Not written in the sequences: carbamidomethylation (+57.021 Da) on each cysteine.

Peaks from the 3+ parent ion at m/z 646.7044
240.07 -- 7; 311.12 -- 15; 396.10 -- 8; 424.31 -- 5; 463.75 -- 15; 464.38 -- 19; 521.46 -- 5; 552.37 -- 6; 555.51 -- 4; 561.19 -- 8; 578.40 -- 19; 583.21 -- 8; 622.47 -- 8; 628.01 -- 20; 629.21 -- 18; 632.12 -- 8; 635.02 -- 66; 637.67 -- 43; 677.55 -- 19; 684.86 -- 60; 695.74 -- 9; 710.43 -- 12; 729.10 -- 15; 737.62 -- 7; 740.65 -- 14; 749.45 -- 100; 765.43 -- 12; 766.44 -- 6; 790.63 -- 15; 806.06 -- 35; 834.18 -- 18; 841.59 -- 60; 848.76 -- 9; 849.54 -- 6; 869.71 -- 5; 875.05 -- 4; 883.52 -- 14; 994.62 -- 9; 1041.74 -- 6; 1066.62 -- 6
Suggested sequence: QQALENVNDK(+8.01)LNVPLVK(+8.01)
Estimated confidence: 99%
Formula: C72[13C]12H144N20[15N]4O27
Mass error: -0.2 ppm
Bonds covered: 11 of 16
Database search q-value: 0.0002
From protein: asparaginase (ansA, A0A0H3KCT5)
Residues: 194-210
Organism: Staphylococcus aureus
Neutral mass: 1937.091 Da
Residues whose order the peaks leave open: N12-V13, P14-K17
Fragment assignments:
- b2-NH3, 240.07
- b3-NH3, 311.12
- y7 2+, 396.10
- b4-NH3, 424.31
- y8 2+, 463.75
- y4, 464.38
- y9 2+, 521.46
- b5-H2O, 552.37
- y10 2+, 578.40
- b11-H2O 2+, 622.47
- y11 2+, 628.01
- y6, 677.55
- y12 2+, 684.86
- b13-H2O 2+, 729.10
- y13-H2O 2+, 740.65
- y13 2+, 749.45
- b7-H2O, 765.43
- y7, 790.63
- y14 2+, 806.06
- b15-H2O 2+, 834.18
- y15 2+, 841.59
- b16-H2O 2+, 883.52
- b9-H2O, 994.62
- y9, 1041.74

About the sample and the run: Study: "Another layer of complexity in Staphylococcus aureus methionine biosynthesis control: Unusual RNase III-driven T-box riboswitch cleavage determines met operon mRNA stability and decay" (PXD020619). organism=Staphylococcus aureus subsp. aureus str. Newman. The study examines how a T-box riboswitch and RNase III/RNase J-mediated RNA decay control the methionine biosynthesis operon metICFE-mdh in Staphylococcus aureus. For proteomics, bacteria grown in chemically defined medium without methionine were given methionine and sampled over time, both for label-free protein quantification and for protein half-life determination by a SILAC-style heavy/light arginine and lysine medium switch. Conditions of this sample: strain: Newman; material: cells; medium: chemically defined medium without methionine; treatment: methionine addition after methionine deprivation; dose: 10 mM methionine. Digest: trypsin. Fragment masses are of low resolution, good to about 0.5 m/z.